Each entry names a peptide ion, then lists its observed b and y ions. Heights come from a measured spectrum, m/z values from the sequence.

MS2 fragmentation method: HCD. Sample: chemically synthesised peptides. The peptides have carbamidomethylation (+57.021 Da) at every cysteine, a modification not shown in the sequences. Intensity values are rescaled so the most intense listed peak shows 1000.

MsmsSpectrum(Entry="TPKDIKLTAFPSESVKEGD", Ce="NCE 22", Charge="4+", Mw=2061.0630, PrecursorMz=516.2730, mz=np.array([134.045,191.066,199.108,274.140,317.656,320.109,342.208,382.177,398.750,404.904,433.915,442.230,448.204,474.219,476.929,484.792,505.940,547.272,555.314,558.327,606.853,624.675,634.304,643.682,650.369,714.890,758.406,763.347,807.940,850.379]), height=np.array([80,20,10,20,140,10,20,30,10,30,50,170,230,200,10,100,20,180,30,1000,80,20,540,40,280,190,50,150,10,70]), ann=["y(1)","y(2)","b(2)","y(5) 2+","y(6) 2+","y(3)","b(6) 2+","y(7) 2+","b(7) 2+","b(11) 3+","b(12) 3+","b(4)","y(4)","y(9) 2+","b(13) 3+","b(9) 2+","b(14) 3+","y(5)","b(5)","b(10) 2+","b(11) 2+","b(17) 3+","y(6)","b(18) 3+","b(12) 2+","b(13) 2+","b(14) 2+","y(7)","b(15) 2+","y(8)"])

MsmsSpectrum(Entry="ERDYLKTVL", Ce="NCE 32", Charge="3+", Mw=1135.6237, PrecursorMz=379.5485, mz=np.array([132.102,286.151,401.178,453.738,460.313,564.241,677.325,805.420]), height=np.array([1000,150,680,230,290,760,650,860]), ann=["y(1)","b(2)","b(3)","b(7) 2+","y(4)","b(4)","b(5)","b(6)"])

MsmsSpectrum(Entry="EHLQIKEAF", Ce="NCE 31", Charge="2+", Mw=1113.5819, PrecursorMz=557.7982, mz=np.array([166.086,237.123,267.109,311.171,366.166,375.219,380.193,439.740,475.259,493.277,494.261,508.251,607.345,621.336,735.404,848.488,949.510]), height=np.array([663,225,1000,56,34,45,461,79,112,315,393,360,225,270,191,270,90]), ann=["y(1)","y(2)","b(2)","b(5) 2+","y(3)","b(6) 2+","b(3)","b(7) 2+","b(8) 2+","y(8) 2+","y(4)","b(4)","y(5)","b(5)","y(6)","y(7)","b(8)"])

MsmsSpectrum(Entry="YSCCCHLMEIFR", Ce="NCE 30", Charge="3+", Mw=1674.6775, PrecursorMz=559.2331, mz=np.array([175.119,251.103,322.187,434.630,435.271,473.252,553.268,564.314,633.283,695.354,713.298,756.814,808.439,868.253,945.497,1105.528,1265.559]), height=np.array([60,80,60,20,80,50,80,130,210,250,530,1000,170,10,140,70,40]), ann=["y(1)","b(2)","y(2)","b(6) 2+","y(3)","y(7) 2+","y(8) 2+","y(4)","y(9) 2+","y(5)","y(10) 2+","y(11) 2+","y(6)","b(6)","y(7)","y(8)","y(9)"])

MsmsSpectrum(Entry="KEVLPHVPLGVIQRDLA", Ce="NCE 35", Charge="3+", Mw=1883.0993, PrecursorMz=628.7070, mz=np.array([203.139,258.145,352.708,357.213,358.208,402.242,450.769,470.297,474.267,492.795,507.311,535.821,541.322,567.350,590.856,602.326,659.385,704.409,707.912,715.410,764.454,803.477,813.988,814.478,871.500,878.509,984.584,1081.636,1180.705]), height=np.array([20,50,1000,40,20,160,30,210,50,10,20,20,340,330,30,150,30,290,50,260,20,290,10,80,540,20,180,850,40]), ann=["y(2)","b(2)","b(6) 2+","b(3)","y(6) 2+","b(7) 2+","b(8) 2+","b(4)","y(4)","y(9) 2+","b(9) 2+","b(10) 2+","y(10) 2+","b(5)","y(11) 2+","y(5)","y(12) 2+","b(6)","y(13) 2+","y(6)","y(14) 2+","b(7)","y(15) 2+","y(7)","y(8)","y(16) 2+","y(9)","y(10)","y(11)"])

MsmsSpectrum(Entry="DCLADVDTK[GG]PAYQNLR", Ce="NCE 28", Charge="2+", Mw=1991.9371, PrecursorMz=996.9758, mz=np.array([175.119,276.065,288.203,389.149,402.246,460.186,530.305,552.301,575.213,602.825,674.281,693.368,709.873,764.405,767.386,789.308,802.905,859.447,861.458,890.356,939.462,1103.596,1132.494,1204.643,1319.670,1418.739,1533.766,1604.803,1717.887]), height=np.array([30,210,10,180,40,110,80,10,170,20,120,70,10,30,20,30,50,40,1000,40,20,150,90,180,330,120,130,80,10]), ann=["y(1)","b(2)","y(2)","b(3)","y(3)","b(4)","y(4)","y(8) 2+","b(5)","y(9) 2+","b(6)","y(5)","y(11) 2+","y(6)","y(12) 2+","b(7)","y(13) 2+","y(14) 2+","y(7)","b(8)","y(15) 2+","y(8)","b(9)","y(9)","y(10)","y(11)","y(12)","y(13)","y(14)"])